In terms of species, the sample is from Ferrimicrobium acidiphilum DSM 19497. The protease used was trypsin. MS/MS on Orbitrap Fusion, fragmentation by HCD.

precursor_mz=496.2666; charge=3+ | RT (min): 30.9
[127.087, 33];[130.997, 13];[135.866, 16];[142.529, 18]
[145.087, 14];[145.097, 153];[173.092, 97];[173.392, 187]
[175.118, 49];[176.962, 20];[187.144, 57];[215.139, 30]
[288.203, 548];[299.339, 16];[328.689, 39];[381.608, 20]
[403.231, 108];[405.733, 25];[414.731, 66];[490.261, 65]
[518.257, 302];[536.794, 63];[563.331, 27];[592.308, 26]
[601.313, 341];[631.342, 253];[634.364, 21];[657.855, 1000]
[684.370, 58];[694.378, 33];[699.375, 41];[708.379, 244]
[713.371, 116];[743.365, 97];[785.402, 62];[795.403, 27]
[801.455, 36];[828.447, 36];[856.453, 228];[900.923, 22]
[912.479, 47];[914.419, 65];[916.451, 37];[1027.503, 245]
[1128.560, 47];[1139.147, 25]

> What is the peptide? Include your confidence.
1. ATIERDGLLDDLR (prob. 99%)

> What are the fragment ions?
y1 = 175.118; y2 = 288.203; y3 = 403.231; y4 = 518.257; y5 = 631.342; y9++ = 536.794; y10++ = 601.313; y11++ = 657.855; y12++ = 708.379; b2 = 173.092; b7 = 743.365; b8 = 856.453; y10-H2O++ = 592.308; y12-H2O++ = 699.375; a2 = 145.097; prec-H2O+++ = 490.261; int. TI-CO = 187.144; int. TI = 215.139